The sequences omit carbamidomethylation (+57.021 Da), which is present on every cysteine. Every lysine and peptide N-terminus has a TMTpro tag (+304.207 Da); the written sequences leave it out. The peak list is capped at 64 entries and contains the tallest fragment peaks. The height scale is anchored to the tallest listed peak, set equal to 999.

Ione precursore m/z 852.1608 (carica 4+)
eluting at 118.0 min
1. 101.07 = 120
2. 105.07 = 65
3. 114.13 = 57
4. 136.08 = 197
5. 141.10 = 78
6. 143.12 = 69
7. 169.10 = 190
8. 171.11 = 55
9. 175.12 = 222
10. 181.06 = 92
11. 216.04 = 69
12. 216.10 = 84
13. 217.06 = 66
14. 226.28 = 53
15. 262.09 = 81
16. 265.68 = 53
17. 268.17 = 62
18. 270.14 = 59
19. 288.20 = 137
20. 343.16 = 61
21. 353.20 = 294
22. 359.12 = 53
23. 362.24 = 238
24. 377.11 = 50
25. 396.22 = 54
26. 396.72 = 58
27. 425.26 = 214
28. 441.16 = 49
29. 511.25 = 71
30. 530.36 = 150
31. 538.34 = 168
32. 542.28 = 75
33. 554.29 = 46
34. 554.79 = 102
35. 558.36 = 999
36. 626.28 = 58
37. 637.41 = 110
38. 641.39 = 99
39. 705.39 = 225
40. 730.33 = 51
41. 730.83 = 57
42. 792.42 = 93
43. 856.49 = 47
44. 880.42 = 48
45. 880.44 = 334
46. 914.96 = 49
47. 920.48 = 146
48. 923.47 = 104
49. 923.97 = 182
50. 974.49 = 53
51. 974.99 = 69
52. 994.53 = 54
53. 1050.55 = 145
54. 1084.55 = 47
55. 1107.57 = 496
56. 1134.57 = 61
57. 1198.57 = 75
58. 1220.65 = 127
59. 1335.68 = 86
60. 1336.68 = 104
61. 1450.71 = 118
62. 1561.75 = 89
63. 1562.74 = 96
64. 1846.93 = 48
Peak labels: 101.07 (Imm-Q); 136.08 (Imm-Y); 141.10 (internal-PA-CO); 143.12 (internal-AV-CO); 169.10 (internal-PA); 171.11 (internal-AV); 175.12 (y1); 216.04 (Imm-Y(ph)); 216.10 (internal-SQ); 262.09 (internal-NM[Oxidation]); 268.17 (internal-PAV); 270.14 (internal-TPA); 288.20 (y2); 343.16 (internal-VQD); 359.12 (internal-QDD); 362.24 (b1); 377.11 (internal-DNM[Oxidation]); 396.22 (internal-PAVQ); 425.26 (y3); 511.25 (internal-PAVQD); 530.36 (a3); 538.34 (y4); 554.29 (y9²⁺); 558.36 (b3); 626.28 (internal-PAVQDD); 637.41 (y5); 641.39 (b4-CH4SO); 705.39 (b4); 792.42 (b5); 856.49 (b6-CH4SO); 880.44 (y6); 920.48 (b6); 923.47 (y16²⁺); 923.97 (y16²⁺ iso1); 1050.55 (y8); 1107.57 (y9); 1134.57 (b8-CH4SO); 1198.57 (b8); 1220.65 (y10); 1335.68 (y11); 1336.68 (y11 iso1); 1450.71 (y12); 1561.75 (y13-NH3); 1562.74 (y13-NH3 iso1)
Match: GPVM[Oxidation]SQYDNM[Oxidation]TPAVQDDLGGIY[Phospho]VIHLR
Chance of being right: 99%
Modified residues: oxidation on M4, oxidation on M10 and phosphorylation on Y22 | Molecular formula: C139[13C]7H231N36[15N]2O49PS2 | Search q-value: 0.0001 | Protein's organism: Homo sapiens | Precursor neutral mass: 3404.614 Da | Order taken from the database: P2-V3, Y7-D8, N9-T11, P12-Q15, G20-I21

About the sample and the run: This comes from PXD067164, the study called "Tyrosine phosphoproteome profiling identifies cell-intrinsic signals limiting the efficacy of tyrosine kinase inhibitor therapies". Sample source (organism): Homo sapiens. The sample: material: cultured cancer cells; medium: RPMI-1640 with 10% FBS; extract: phosphotyrosine peptide immunoprecipitation then Fe-NTA enrichment. The digestion used trypsin. The fragmentation method was HCD, and the measurements were made on Orbitrap Exploris 480.